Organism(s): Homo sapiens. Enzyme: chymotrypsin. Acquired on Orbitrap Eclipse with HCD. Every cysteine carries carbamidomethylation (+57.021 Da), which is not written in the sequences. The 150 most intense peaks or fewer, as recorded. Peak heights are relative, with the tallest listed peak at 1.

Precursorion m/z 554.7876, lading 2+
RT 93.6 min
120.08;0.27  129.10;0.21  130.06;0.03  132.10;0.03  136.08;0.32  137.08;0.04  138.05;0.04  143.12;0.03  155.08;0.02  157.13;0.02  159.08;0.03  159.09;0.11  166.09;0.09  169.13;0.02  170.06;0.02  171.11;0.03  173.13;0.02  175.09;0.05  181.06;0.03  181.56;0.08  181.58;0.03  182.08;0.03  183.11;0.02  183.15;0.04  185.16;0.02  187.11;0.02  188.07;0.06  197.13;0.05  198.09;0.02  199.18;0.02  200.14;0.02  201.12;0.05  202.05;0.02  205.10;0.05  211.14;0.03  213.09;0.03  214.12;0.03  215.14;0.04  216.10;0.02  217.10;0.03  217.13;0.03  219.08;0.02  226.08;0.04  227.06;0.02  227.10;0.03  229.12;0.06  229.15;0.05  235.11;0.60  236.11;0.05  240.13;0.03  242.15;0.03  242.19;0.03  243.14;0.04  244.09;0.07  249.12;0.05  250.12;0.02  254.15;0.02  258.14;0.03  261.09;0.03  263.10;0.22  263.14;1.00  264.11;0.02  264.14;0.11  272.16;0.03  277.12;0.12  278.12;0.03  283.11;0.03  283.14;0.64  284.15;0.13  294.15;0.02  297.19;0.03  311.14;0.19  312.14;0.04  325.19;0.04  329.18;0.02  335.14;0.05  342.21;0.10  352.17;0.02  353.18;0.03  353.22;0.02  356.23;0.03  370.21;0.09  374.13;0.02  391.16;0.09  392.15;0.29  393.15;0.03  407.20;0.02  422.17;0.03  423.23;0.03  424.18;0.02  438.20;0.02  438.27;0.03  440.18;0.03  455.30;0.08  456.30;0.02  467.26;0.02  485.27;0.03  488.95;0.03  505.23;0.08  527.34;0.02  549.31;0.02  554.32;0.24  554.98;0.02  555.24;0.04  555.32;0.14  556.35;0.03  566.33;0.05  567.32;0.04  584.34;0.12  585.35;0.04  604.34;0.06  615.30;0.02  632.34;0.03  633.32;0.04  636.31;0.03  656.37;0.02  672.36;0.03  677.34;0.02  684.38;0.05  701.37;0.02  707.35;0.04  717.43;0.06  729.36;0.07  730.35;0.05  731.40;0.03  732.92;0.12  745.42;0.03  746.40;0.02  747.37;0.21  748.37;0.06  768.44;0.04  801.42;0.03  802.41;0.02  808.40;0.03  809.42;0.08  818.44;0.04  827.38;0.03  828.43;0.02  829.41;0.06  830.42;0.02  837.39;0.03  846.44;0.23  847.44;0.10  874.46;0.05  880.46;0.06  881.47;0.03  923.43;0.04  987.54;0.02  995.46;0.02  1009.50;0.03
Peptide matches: {"DFEIKNVPF": "near certain, 99%"}
Elemental formula: C53H77N11O15 | Error: +0.5 ppm | Matched intensity: 44% | Backbone bonds with an ion: 7 of 8 | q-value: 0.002 | Organism: Homo sapiens | Precursor neutral mass: 1107.561 Da
Peak labels: y2 263.14 | a2 235.11 | b3 392.15 | imm(F) 120.08 | b7 846.44 | b2 263.10 | b6 747.37 | internal FE 277.12 | y2 iso1 264.14 | b7 iso1 847.44 | internal KNV 342.21 | y1 166.09 | internal IKNV 455.30 | b4 505.23 | b6-H2O 729.36 | y6 717.43 | y5 604.34 | b6 iso1 748.37 | b7-NH3 829.41 | internal FE-CO 249.12 | internal VP 197.13 | b6-NH3 730.35 | a2 iso1 236.11 | internal EI 243.14 | a7 818.44 | b5 633.32 | internal EI-CO 215.14 | internal EIKN 485.27 | internal IK 242.19 | internal NV 214.12 | internal IKN 356.23 | b3 iso1 393.15 | internal VP-CO 169.13 | internal IKNV iso1 456.30 | b7-H2O 828.43 | b3-H2O 374.13 | b7-NH3 iso1 830.42 | b2 iso1 264.11 | b5-H2O 615.30